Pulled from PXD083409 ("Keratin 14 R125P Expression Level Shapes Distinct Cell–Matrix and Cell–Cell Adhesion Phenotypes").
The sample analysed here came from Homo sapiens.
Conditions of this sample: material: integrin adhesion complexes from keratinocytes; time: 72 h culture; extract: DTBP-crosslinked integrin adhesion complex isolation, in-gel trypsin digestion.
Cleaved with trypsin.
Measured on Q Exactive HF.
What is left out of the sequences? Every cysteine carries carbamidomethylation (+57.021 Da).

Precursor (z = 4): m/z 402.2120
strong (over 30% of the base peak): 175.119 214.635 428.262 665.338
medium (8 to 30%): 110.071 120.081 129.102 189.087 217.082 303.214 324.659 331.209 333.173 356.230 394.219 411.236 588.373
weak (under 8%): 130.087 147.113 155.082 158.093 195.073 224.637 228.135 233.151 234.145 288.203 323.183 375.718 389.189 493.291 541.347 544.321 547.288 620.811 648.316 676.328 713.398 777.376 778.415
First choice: KGVAINM(+15.99)VTEEDKR [good]
Modifications: oxidation on M7
Matched intensity: 17%
Bond coverage: 6 of 13
Protein: Eukaryotic initiation factor 4A-I (EIF4A1, P60842)
Position in protein: 369-382
Neutral mass: 1604.819 Da
Order taken from the database: K1-A4, I5-V8, E11-D12
Explained peaks: 158.093 -> y1-NH3; 175.119 -> y1; 303.214 -> y2; 356.230 -> b4; 389.189 -> y6++; 547.288 -> y4; 676.328 -> y5; 777.376 -> y6